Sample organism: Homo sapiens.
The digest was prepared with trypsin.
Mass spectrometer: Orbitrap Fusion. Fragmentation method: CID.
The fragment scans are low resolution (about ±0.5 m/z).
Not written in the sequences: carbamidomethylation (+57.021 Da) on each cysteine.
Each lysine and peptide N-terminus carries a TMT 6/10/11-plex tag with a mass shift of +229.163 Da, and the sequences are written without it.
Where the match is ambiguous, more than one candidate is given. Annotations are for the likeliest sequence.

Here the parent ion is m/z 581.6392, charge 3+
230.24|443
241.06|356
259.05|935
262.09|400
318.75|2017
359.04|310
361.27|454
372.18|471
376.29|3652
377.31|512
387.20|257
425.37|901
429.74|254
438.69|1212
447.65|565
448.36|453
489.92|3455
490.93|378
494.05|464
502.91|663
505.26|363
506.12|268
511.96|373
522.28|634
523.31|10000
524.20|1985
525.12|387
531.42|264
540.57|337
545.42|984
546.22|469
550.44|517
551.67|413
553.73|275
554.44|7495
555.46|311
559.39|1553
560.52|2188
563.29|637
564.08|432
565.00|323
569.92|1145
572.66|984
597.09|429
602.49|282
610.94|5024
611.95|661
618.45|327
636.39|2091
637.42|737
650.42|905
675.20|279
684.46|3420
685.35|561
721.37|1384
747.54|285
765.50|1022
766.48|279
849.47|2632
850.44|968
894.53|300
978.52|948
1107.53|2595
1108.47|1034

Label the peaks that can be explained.
ion	m/z
y2	523.31
b7 2+	554.44
b8 2+	610.94
y1	376.29
b6 2+	489.92
b9 2+	684.46
b5	849.47
b7	1107.53
y3	636.39
y3 2+	318.75
y2 M+1	524.20
b4	721.37
y5-H2O 2+	438.69
b7 M+1	1108.47
y4	765.50
b7-H2O 2+	545.42
b5 M+1	850.44
b6	978.52
b3	650.42
b5 2+	425.37
y3 M+1	637.42
y1 M+1	377.31
y6 2+	511.96
y2-H2O	505.26
y3-H2O	618.45
y5	894.53
y4-H2O	747.54
y4 M+1	766.48

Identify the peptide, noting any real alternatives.
YQEAQEEIM[+15.9949]K (confidence 99%)

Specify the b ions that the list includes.
b3, b4, b5, b6, b7, b8 and b9.

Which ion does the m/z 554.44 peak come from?
It is b7 2+ at m/z 554.44: the first 7 residues (YQEAQEE), charge 2+.

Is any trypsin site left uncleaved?
Missed sites: 0.